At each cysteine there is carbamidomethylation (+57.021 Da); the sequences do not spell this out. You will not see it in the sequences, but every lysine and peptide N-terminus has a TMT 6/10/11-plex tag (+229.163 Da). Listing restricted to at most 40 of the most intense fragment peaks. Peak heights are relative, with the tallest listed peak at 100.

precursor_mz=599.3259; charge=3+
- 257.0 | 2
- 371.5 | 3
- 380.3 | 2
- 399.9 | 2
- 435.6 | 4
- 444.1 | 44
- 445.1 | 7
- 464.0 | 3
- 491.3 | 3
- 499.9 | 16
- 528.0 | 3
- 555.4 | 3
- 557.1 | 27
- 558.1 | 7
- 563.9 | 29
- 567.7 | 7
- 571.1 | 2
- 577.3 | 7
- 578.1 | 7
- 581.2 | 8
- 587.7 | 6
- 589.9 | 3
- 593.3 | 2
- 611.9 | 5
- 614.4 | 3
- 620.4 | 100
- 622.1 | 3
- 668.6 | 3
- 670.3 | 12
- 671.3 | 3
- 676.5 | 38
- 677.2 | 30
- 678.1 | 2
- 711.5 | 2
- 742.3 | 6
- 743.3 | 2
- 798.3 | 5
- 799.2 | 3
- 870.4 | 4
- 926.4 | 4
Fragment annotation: 444.1 (y4), 557.1 (y5 +L), 670.3 (y6 +I), 798.3 (y7 +Q), 926.4 (y8 +Q), 614.4 (b3 +QQQ), 742.3 (b4 +Q), 870.4 (b5 +Q), 499.9 (b6(2+) +Q), 563.9 (b7(2+) +Q), 620.4 (b8(2+) +I), 676.5 (b9(2+) +L), 445.1 (y4+i), 558.1 (y5+i), 671.3 (y6+i), 743.3 (b4+i), 799.2 (y7+i)
Best hit: QQQQQQQILPGDR (secure, 99%)
Modified residues: only the fixed ones
Elemental formula: C72[13C]4H127N24[15N]O25
Error: +1.1 ppm
Bonds covered: 7 of 12
Organism: Mus musculus

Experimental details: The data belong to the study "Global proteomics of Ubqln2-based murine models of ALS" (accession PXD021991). Species in the dataset: Homo sapiens and Mus musculus. Sample details: material: hippocampus; tmt channels: Ubqln2 knockout and wild type littermates mixed; method: TMT10-plex SPS-MS3, Orbitrap Fusion; fraction: 8. Protease for the digest: trypsin. MS2 fragmentation method: CID. Fragment m/z values are accurate only to about 0.5.